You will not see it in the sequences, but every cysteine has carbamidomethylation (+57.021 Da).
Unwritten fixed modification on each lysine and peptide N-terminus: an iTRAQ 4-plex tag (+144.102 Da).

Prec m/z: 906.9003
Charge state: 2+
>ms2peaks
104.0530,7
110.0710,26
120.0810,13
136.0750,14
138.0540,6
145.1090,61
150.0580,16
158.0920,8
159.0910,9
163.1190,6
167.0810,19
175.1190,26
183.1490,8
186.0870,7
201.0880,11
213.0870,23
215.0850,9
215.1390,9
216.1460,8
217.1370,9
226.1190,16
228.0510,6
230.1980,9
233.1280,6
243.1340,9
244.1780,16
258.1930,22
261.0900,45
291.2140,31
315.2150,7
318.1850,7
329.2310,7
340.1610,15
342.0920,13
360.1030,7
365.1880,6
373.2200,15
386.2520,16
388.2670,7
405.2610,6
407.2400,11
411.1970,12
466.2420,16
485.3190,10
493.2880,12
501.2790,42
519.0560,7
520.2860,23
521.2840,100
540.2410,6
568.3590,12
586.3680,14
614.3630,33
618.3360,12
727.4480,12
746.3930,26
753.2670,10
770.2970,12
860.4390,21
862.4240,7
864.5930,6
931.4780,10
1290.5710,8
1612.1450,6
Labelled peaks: 104.05: imm M | 136.08: imm Y | 145.11: cleaved tag | 150.06: y1 | 244.18: b1 | 261.09: y2-H2O | 340.16: internal NPQ | 342.09: internal EDD-H2O | 360.10: internal EDD | 407.24: b2 | 411.20: internal PQNA | 493.29: a3 | 521.28: b3 | 540.24: internal PQNAE | 618.34: b4 | 746.39: b5 | 860.44: b6 | 931.48: b7 | 1290.57: b10
Peptide call: VYNPQNAEDDMIEM
Confidence in the match: very strong, 99%
Modified residues: only the fixed ones | Molecular formula: C73[13C]3H117N18[15N]O28S2 | Intensity explained: 42% | Protein match: Nucleobindin-2 (Nucb2, P81117) | Protein positions: 277-290 | Taxon: Mus musculus | Neutral mass: 1811.786 Da | Specificity: one end was not made by the enzyme

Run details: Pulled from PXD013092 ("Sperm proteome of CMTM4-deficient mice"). Sampled organism(s): Mus musculus. Recorded for this sample: material: sperm; itraq mix: Cmtm4 knockout and wild type. Enzymatic digestion was performed using trypsin. Spectra were acquired on Q Exactive.